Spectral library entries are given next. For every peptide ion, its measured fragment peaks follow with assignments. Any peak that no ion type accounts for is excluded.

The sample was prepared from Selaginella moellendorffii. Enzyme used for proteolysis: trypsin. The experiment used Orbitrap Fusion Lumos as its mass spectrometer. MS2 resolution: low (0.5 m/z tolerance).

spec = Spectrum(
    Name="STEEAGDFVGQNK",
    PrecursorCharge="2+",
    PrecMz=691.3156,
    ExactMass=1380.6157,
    msms=[(300.28,6,"b3-H2O"),(429.37,14,"b4-H2O or y4-NH3"),(446.30,56,"y4"),(447.32,18,"b4"),(500.38,11,"b5-H2O"),(518.39,17,"b5"),(545.45,16,"y5"),(597.62,21,"y11^2"),(682.30,100,"precursor-H2O^2"),(807.63,15,"y7"),(808.50,6,"y7 13C"),(837.59,17,"b8"),(847.66,7,"y8-NH3"),(864.62,68,"y8"),(865.68,25,"y8 13C"),(918.68,14,"y9-NH3 or b9-H2O"),(935.77,44,"y9"),(936.61,49,"b9"),(937.68,16,"b9 13C"),(993.70,6,"b10"),(1064.69,21,"y10"),(1065.76,8,"y10 13C"),(1121.69,17,"b11"),(1122.74,7,"b11 13C")]
)
Confidence: 0.99